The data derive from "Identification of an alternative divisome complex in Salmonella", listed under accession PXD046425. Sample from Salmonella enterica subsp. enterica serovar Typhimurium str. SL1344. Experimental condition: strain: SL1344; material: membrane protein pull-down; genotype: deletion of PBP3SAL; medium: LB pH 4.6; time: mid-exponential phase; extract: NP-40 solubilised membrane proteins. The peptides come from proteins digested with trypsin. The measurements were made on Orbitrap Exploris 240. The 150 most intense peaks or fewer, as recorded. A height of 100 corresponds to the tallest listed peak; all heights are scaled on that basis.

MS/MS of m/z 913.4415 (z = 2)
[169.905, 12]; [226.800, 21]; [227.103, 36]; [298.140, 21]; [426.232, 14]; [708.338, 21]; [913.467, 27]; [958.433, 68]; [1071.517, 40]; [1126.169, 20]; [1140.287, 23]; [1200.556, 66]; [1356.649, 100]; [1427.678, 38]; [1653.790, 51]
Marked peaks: 227.103: PE internal, 298.140: APE internal, 708.338: y5, 958.433: y7, 1071.517: y8, 1200.556: y9, 1356.649: y11, 1427.678: y12, 1653.790: y14
First choice: TAPEAGVELSYQNYQR (prob. 0.90)
PTMs: none
Share of listed intensity explained: 79%